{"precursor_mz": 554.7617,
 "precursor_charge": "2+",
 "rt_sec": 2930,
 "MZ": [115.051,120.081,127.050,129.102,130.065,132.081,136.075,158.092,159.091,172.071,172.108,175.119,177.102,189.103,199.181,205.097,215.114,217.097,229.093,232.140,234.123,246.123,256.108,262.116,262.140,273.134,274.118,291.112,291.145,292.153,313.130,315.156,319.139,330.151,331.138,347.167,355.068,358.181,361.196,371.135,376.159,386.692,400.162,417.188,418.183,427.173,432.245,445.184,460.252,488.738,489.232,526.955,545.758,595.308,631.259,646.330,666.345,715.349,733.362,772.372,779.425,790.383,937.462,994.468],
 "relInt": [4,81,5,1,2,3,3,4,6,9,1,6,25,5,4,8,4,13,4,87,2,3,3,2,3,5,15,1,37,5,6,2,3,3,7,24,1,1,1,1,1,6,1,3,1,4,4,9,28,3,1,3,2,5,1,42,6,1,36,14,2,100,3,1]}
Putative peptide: GGGFGSWLDGR (near certain)
Modified residues: none | Molecular formula: C49H69N15O15 | Precursor mass error: -0.8 ppm | Matched intensity: 86% | Backbone bonds with an ion: 9 of 10 | From protein: Coiled-coil domain-containing protein 43 (CCDC43, Q96MW1) | Residues whose order the peaks leave open: none
Matched peaks:
y1 +R 175.119
y2 +G 232.140
y3 +D 347.167
y4 +L 460.252
y5 +W 646.330
y6 +S 733.362
y7 +G 790.383
y9 +GF 994.468
b2 +GG 115.051
b3 +G 172.071
b4 +F 319.139
b5 +G 376.159
y1-NH3 158.092
y2-NH3 215.114
y5-NH3++ 315.156
y6-H2O 715.349
y6-H2O++ 358.181
y7-H2O 772.372
y7-H2O++ 386.692
y9-H2O++ 488.738
y9-NH3++ 489.232
b6-H2O 445.184
b7-H2O 631.259
a4 291.145
p-H2O++ 545.758
int. GF-CO 177.102
int. GF 205.097
int. SW-CO 246.123
int. SW-H2O 256.108
int. GGF 262.116
int. SW 274.118
int. GSW-H2O 313.130
int. GSW 331.138
immonium F 120.081
immonium W 159.091

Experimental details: In terms of species, the sample is from Homo sapiens. Method used for fragmentation: HCD.